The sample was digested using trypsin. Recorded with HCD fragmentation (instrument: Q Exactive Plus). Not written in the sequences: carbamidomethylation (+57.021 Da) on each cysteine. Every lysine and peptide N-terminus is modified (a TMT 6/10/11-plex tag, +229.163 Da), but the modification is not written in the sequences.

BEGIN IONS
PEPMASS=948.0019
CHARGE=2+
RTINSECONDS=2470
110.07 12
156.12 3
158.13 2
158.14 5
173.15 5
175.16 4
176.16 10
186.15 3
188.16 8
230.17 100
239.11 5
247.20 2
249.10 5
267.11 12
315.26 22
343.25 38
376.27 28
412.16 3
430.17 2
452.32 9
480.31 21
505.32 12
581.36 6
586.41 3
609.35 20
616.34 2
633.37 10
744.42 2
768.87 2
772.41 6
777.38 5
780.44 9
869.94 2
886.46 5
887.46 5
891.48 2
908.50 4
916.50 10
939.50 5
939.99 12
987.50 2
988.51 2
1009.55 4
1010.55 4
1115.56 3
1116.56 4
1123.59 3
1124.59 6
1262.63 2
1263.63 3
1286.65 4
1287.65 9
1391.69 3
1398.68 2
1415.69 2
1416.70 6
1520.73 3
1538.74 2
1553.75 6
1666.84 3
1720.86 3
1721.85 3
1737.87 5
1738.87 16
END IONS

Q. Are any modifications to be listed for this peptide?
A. None to report.

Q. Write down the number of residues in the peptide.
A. A total of 11 residues.

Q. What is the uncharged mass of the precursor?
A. From (m/z − 1.00728) × 2 we get 1893.989 Da.

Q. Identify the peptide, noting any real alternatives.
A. LHEYNTQFQEK [secure]

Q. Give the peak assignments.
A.
m/z 110.07: imm H
m/z 230.17: intact tag
m/z 239.11: int HE-28
m/z 249.10: int HE-18
m/z 267.11: int HE
m/z 315.26: a1
m/z 343.25: b1
m/z 376.27: y1
m/z 412.16: int HEY-18
m/z 430.17: int HEY
m/z 452.32: a2
m/z 480.31: b2
m/z 505.32: y2
m/z 581.36: a3
m/z 609.35: b3
m/z 616.34: y3-17
m/z 633.37: y3
m/z 744.42: a4
m/z 772.41: b4
m/z 780.44: y4
m/z 886.46: b5
m/z 887.46: b5 isotope
m/z 891.48: y5-17
m/z 908.50: y5
m/z 939.50: prec-17^2
m/z 987.50: b6
m/z 988.51: b6 isotope
m/z 1009.55: y6
m/z 1010.55: y6 isotope
m/z 1115.56: b7
m/z 1116.56: b7 isotope
m/z 1123.59: y7
m/z 1262.63: b8
m/z 1263.63: b8 isotope
m/z 1286.65: y8
m/z 1398.68: y9-17
m/z 1415.69: y9

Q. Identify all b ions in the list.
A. b1, b2, b3, b4, b5, b6, b7 and b8.

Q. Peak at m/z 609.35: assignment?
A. Identity of m/z 609.35: b3 - the first 3 residues (LHE), charge 1+.